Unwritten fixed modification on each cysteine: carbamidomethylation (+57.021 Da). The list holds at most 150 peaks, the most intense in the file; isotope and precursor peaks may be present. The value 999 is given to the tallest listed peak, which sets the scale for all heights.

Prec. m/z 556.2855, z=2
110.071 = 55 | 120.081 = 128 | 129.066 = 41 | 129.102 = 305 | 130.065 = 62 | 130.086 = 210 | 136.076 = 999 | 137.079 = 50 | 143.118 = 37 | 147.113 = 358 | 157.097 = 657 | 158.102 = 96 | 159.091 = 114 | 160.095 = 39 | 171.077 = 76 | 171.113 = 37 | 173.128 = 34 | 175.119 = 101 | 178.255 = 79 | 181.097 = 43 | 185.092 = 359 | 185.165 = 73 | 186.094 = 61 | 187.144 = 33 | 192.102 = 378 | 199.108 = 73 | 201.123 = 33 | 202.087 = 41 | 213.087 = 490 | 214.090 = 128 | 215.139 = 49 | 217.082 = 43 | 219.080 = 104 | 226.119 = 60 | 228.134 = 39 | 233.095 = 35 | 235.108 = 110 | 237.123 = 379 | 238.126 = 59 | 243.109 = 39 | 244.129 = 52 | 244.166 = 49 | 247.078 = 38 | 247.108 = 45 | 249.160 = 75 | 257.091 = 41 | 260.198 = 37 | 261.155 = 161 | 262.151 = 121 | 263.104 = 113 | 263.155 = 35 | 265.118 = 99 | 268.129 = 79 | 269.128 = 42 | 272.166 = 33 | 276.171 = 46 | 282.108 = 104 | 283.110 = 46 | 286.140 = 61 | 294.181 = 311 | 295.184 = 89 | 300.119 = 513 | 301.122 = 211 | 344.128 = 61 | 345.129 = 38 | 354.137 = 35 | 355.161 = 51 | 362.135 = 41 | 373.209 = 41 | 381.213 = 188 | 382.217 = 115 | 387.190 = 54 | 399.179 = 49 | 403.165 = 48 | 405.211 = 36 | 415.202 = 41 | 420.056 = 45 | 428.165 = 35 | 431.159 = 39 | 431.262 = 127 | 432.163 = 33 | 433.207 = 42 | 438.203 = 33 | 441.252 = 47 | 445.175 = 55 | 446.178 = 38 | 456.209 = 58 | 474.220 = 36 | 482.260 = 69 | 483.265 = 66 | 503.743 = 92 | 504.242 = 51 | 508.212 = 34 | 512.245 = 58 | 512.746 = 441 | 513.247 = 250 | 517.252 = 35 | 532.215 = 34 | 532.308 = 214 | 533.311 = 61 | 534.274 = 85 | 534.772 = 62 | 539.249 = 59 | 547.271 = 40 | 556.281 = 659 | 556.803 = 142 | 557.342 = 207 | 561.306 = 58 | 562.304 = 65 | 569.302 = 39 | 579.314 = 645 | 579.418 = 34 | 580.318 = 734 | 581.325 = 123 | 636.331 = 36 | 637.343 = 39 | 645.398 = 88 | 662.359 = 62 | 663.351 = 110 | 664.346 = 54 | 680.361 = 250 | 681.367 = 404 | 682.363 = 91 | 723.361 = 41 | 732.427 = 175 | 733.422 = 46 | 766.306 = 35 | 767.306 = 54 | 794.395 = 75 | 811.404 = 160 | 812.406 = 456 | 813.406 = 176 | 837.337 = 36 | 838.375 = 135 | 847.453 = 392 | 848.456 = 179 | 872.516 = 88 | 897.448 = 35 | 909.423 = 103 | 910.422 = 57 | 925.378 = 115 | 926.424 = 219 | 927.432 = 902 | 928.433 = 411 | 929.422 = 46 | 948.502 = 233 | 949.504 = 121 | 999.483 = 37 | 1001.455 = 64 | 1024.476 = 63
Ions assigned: y1-H2O 129.10, y1-NH3 130.09, Imm-Y 136.08, Imm-Y isotope 137.08, y1 147.11, a2 237.12, a2 isotope 238.13, y2-NH3 244.13, b2-H2O 247.11, y2 261.16, b2 265.12, b3-H2O 362.14, y4 431.26, y5 532.31, y5 isotope 533.31, y6 645.40, y7 732.43, y8 847.45, y8 isotope 848.46, y9 948.50, y9 isotope 949.50
Candidates: {"YTDSLTGLNK": "confident"}
Elemental formula: C48H78N12O18; Calculated monoisotopic mass: 1110.5557 Da; Precursor mass error: +0.7 ppm; Cleavages seen: 8 of 9
Apparently also in the isolation window: SPDMTPTSFK/2 at m/z 555.76, with b2 185.09, y2 294.18, b3 300.12, y3 381.21, b4 431.16, y4 482.26, y5 579.31, y6 680.36, y7 811.40, y8 926.42

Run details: The sample was sourced from Moorella thermoacetica ATCC 39073. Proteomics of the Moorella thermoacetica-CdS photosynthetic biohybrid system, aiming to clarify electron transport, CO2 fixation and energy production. Recorded for this sample: strain: ATCC 39073. Protease: trypsin. For these measurements the instrument was Orbitrap Fusion Lumos and fragmentation was done by HCD.